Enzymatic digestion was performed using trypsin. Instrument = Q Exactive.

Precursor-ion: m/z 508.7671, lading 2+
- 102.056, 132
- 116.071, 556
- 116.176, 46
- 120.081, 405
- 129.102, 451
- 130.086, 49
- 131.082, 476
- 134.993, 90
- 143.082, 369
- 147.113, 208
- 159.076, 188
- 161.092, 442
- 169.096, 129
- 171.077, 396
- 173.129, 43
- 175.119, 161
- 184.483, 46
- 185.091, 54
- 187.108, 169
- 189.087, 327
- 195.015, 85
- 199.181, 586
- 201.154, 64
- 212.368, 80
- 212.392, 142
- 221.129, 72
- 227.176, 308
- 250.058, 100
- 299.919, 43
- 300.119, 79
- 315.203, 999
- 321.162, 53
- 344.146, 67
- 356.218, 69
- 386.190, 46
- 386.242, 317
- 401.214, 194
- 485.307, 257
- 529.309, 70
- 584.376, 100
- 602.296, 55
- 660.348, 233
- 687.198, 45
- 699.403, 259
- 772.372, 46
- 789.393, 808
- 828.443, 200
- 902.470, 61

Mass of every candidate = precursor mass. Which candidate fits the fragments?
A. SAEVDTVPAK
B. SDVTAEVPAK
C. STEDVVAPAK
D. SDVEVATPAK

STEDVVAPAK, listed as C. Count the b and y ions that match: 3 for A, 2 for B, 8 for C and 2 for D.

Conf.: 99%
Labelled peaks: 315.203 (y(3)), 129.102 (y(1)-H2O), 161.092 (a(2)), 171.077 (b(2)-H2O), 189.087 (b(2)), 386.242 (y(4)), 699.403 (y(7)), 485.307 (y(5)), 147.113 (y(1)), 828.443 (y(8)), 102.056 (immonium E), 584.376 (y(6)), 300.119 (b(3)-H2O), 344.146 (EDV internal), 130.086 (y(1)-NH3)